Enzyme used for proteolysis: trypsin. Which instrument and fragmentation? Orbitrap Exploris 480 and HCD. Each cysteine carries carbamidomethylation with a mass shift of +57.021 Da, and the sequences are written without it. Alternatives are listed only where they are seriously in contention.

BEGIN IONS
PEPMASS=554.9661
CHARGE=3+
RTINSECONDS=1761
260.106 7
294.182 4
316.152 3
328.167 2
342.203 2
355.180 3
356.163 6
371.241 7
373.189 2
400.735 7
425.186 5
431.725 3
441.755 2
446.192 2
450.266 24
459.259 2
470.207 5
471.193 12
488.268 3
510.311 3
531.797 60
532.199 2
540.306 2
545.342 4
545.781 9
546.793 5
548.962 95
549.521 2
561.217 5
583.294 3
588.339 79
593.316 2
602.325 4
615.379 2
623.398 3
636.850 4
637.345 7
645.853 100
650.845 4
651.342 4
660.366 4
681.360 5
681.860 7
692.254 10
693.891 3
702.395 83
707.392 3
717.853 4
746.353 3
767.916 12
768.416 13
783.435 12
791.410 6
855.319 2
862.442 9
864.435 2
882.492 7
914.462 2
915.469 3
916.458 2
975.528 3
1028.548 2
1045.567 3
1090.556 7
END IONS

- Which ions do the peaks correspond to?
  645.853 y10++
548.962 parent-H2O+++
702.395 y11++
588.339 y9++
531.797 y8++
450.266 y7++
768.416 y12++ isotope
471.193 b4-NH3
783.435 y6-NH3
767.916 y12++
882.492 y7-NH3
400.735 y6++
260.106 b2
637.345 y10-NH3++
371.241 y3
356.163 b3-NH3
470.207 b4-H2O
636.850 y10-H2O++
623.398 y5-NH3
1045.567 y8-NH3
583.294 b5-H2O
746.353 b6-H2O
510.311 y4-NH3
355.180 b3-H2O
373.189 b3
342.203 internal-LDL
441.755 y7-NH3++

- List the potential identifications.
  * QMLDLYVCLRPVR	99%
Probable second peptide in the scan: DKSDDMYASIDLAMDKIER/4 at m/z 554.76, with y4 545.342, b5 561.217, y5 660.366, b6 692.254, y6 791.410, b7 855.319, y7 862.442, y8 975.528, y9 1090.556